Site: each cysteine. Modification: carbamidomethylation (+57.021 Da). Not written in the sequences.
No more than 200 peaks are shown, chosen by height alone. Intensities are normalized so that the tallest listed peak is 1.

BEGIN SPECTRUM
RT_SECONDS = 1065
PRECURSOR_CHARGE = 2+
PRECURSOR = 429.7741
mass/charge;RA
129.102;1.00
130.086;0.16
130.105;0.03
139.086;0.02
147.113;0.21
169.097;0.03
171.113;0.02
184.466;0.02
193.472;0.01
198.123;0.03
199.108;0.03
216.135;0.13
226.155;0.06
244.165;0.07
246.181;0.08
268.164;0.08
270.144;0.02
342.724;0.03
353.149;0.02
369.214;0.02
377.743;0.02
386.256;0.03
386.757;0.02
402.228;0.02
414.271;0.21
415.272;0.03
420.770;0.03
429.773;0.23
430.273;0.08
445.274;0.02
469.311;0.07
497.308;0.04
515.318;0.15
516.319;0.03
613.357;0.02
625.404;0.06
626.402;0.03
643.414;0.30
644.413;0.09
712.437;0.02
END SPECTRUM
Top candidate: SKKTPAVK
Posterior probability: 0.99
Monoisotopic mass: 857.5335 Da; Precursor error: +0.2 ppm; Explained intensity: 91%; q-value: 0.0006; Taxon: Homo sapiens; Neutral mass: 857.534 Da
Peak identities: y1+ (147.11), y2+ (246.18), y4+ (414.27), y5+ (515.32), y6+ (643.41), y7++ (386.26), b2+ (216.14), b4+ (445.27), b6+ (613.36), b7+ (712.44), y1-H2O+ (129.10), y1-NH3+ (130.09), y5-H2O+ (497.31), y6-H2O+ (625.40), y7-NH3++ (377.74), b2-H2O+ (198.12), b2-NH3+ (199.11), prec-H2O++ (420.77), prec++ (429.77), PA internal (169.10), AV internal (171.11), PAV internal (268.16), TPA internal (270.14), TPAV internal (369.21), y1-H2O+ isotope (130.11), y7++ isotope (386.76), y4+ isotope (415.27), prec++ isotope (430.27), y5+ isotope (516.32), y6-H2O+ isotope (626.40), y6+ isotope (644.41)

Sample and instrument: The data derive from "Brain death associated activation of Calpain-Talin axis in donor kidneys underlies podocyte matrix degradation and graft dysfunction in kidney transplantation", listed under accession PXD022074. The sample is from Homo sapiens. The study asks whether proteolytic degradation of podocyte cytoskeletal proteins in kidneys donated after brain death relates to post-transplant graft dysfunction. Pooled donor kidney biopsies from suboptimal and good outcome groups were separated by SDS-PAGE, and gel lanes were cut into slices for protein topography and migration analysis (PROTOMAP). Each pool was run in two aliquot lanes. Sample conditions: run type: fraction series; material: kidney cortex biopsy, pooled; fraction: gel slice 24. The proteins were cleaved with trypsin. These spectra were measured on Q Exactive HF.